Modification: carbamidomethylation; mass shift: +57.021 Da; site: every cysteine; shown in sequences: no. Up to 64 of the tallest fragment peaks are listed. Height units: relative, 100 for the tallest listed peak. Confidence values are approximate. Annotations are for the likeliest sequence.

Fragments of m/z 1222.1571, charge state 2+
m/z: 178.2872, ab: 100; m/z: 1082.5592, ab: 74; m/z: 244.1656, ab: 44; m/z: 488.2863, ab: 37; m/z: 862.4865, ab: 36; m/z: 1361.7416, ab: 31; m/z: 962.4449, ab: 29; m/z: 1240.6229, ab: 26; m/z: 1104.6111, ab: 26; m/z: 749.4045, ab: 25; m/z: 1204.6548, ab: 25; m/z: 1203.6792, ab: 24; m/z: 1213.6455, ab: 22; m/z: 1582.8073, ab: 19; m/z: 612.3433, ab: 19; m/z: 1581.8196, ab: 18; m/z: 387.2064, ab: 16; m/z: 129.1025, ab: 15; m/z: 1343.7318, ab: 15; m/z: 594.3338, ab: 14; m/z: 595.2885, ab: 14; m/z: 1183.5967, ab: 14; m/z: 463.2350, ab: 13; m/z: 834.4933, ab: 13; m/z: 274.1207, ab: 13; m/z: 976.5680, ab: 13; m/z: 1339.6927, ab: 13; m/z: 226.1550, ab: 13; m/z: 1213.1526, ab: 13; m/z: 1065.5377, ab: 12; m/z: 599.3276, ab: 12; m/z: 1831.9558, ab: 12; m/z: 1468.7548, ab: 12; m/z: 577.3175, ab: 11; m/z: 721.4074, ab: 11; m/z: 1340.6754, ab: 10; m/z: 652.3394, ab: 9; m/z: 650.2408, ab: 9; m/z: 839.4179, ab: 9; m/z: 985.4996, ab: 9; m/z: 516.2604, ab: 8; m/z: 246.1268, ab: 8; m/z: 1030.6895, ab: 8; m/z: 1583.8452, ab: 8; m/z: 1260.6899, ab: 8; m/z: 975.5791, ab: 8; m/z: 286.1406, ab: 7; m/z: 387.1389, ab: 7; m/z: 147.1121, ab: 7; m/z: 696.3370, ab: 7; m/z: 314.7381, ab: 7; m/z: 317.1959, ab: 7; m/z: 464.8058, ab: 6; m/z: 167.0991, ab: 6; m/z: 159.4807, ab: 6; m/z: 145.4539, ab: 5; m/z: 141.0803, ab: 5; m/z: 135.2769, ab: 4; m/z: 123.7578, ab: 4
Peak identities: 147.11 [y1], 244.17 [y2], 488.29 [y4], 985.50 [y9], 1082.56 [y10], 1183.60 [y11], 1240.62 [y12], 1339.69 [y13], 1468.75 [y14], 1581.82 [y15], 1831.96 [y17], 612.34 [b7], 749.40 [b8], 862.49 [b9], 975.58 [b10], 1104.61 [b11], 1203.68 [b12], 1260.69 [b13], 1361.74 [b14], 129.10 [y1-H2O], 226.16 [y2-H2O], 599.33 [y5-NH3], 1065.54 [y10-NH3], 594.33 [b7-H2O], 1343.73 [b14-H2O], 721.41 [a8], 834.49 [a9], 1213.15 [parent-H2O++], 1213.65 [parent-NH3++], 286.14 [int. EVG]
Best hit: GQAGGKLHIIEVGTPPTGNQPFPK
Estimated probability: 99%
Formula: C110H175N31O32
Calculated mass: 2442.3019 Da
Error: -0.9 ppm
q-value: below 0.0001

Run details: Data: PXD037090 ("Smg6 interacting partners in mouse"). Species of origin: Mus musculus. Sample conditions: material: chromatoid body from testis; genotype: Smg6 germ-cell conditional knockout (Ngn3-Cre); extract: DDX4 immunoprecipitation (chromatoid body isolation). The proteins underwent trypsin digestion. Which instrument and fragmentation? LTQ Orbitrap Elite and HCD.